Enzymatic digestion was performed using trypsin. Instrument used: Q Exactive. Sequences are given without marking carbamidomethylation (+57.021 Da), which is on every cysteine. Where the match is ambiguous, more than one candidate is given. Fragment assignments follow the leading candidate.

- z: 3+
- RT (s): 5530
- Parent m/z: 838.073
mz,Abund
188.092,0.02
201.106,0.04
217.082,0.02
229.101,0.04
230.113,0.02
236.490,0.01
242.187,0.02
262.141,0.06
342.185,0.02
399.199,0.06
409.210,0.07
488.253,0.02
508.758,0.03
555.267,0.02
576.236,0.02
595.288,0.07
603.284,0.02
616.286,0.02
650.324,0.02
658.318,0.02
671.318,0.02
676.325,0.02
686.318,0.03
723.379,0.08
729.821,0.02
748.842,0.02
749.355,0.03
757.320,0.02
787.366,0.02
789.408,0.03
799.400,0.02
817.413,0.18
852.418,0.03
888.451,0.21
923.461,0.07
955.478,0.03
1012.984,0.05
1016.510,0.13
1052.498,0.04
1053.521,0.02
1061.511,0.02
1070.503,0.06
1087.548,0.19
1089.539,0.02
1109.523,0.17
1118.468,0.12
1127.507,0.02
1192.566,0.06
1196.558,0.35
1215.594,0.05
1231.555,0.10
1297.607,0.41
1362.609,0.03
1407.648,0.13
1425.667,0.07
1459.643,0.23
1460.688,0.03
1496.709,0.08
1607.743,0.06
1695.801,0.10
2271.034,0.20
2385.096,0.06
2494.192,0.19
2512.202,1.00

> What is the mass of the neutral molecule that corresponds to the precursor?
2511.197 Da. Working: subtract the proton mass 1.00728 from the m/z, then multiply by 3.

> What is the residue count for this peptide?
22 residues in total.

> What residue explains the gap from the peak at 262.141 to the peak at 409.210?
Gap 147.069: phenylalanine (F), residue mass 147.068.

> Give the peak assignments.
262.141 -> y2, 409.210 -> y3, 595.288 -> y4, 723.379 -> y5, 852.418 -> y6, 923.461 -> y7, 1052.498 -> y8, 1109.523 -> y9, 555.267 -> y9++, 1196.558 -> y10, 1297.607 -> y11, 1425.667 -> y12, 1496.709 -> y13, 1695.801 -> y15, 955.478 -> y17++, 1012.984 -> y18++, 1070.503 -> y19++, 2271.034 -> y20, 1192.566 -> y21++, 242.187 -> b2, 488.253 -> b4, 603.284 -> b5, 817.413 -> b7, 888.451 -> b8, 1016.510 -> b9, 508.758 -> b9++, 1087.548 -> b10, 1215.594 -> b11, 1460.688 -> b14, 1407.648 -> y12-H2O, 1607.743 -> y14-NH3, 1127.507 -> y20-NH3++, 686.318 -> b6-H2O, 799.400 -> b7-H2O, 650.324 -> b12-NH3++, 2512.202 -> precursor, 217.082 -> internal DT, 230.113 -> internal QT, 399.199 -> internal AQAQ

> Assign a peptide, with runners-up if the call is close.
{"KLMDDTIAQAQTSGEAEKWFDK": "99%"}

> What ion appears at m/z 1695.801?
m/z 1695.801 = y15; the last 15 residues (AQAQTSGEAEKWFDK), charge 1+.

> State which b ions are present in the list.
b2, b4, b5, b7, b8, b9, b10, b11 and b14.

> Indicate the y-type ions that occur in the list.
y2, y3, y4, y5, y6, y7, y8, y9, y10, y11, y12, y13, y15, y17, y18, y19, y20 and y21.

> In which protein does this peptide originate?
Glutamate/aspartate import solute-binding protein (gltI, Q9ZF60, Salmonella typhimurium), residues 247 to 268 (other genes whose proteins hold it: 14).